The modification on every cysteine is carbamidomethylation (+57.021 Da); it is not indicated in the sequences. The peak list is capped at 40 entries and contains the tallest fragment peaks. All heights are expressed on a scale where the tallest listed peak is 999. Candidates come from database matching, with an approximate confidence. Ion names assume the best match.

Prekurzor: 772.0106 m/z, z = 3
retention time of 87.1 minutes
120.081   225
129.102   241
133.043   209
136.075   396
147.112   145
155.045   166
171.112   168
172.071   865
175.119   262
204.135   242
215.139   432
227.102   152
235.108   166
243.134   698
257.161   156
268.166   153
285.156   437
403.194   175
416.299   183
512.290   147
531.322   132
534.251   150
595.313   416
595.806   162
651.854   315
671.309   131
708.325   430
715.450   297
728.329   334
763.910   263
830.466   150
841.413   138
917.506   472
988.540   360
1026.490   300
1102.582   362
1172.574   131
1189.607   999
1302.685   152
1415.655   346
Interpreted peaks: 147.112: y1 +K | 204.135: y2 +G | 534.251: y5 +NTD | 671.309: y6 +H | 728.329: y7 +G | 841.413: y8 +L | 1026.490: y10 +GQ | 1415.655: y13 +PEY | 708.325: y13^2+ | 172.071: b2 +GN | 285.156: b3 +L | 129.102: y1-18 | 155.045: b2-17 | 257.161: a3 | 120.081: imm. F | 133.043: imm. C(cam) | 136.075: imm. Y
Likeliest peptide: GNLYSFGCPEYGQLGHNTDGK, probability 99%
Molecular formula: C100H144N28O34S
Mass error: -0.9 ppm
Explained intensity: 42%
Backbone bonds with an ion: 10 of 20
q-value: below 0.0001
Order not fixed by the main ion series: G1-N2, Y4-C8, P9-Y11, G12-Q13, N17-D19

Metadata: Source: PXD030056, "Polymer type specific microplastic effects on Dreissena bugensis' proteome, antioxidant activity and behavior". Source species: Dreissena rostriformis bugensis. The sample: material: digestive gland. Peptides were produced with trypsin as the protease. Spectra from Q Exactive HF-X.